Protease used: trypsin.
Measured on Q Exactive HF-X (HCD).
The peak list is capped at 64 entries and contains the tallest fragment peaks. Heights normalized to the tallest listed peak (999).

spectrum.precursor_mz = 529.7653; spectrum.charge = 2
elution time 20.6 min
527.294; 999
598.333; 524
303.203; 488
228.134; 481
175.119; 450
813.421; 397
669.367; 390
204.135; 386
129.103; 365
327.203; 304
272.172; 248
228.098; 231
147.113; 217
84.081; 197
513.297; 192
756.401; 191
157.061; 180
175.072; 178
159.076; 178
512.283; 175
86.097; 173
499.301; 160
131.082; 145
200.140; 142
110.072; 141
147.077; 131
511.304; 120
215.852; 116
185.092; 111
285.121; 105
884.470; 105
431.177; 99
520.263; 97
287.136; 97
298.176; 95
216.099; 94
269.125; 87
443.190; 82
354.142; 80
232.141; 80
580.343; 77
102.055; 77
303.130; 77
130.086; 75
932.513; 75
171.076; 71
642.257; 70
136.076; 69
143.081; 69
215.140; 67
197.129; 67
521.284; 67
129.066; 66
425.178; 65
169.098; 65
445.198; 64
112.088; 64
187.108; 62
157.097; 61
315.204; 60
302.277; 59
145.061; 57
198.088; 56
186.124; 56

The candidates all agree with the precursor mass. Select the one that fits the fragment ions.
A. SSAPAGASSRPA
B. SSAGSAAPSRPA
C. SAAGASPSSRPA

Answer: B
Compare the matched b and y ions: 4 for A, 9 for B and 4 for C.

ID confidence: 0.99
Annotation: 112.088 -> Imm-R-NH3, 147.077 -> a2, 157.061 -> b2-H2O, 169.098 -> y2-H2O, 175.072 -> b2, 187.108 -> y2, 198.088 -> internal SAG-H2O, 216.099 -> internal SAG, 228.098 -> b3-H2O, 285.121 -> b4-H2O, 287.136 -> internal AGSA, 303.130 -> b4, 443.190 -> b6-H2O, 527.294 -> y5, 598.333 -> y6, 669.367 -> y7, 756.401 -> y8, 813.421 -> y9, 884.470 -> y10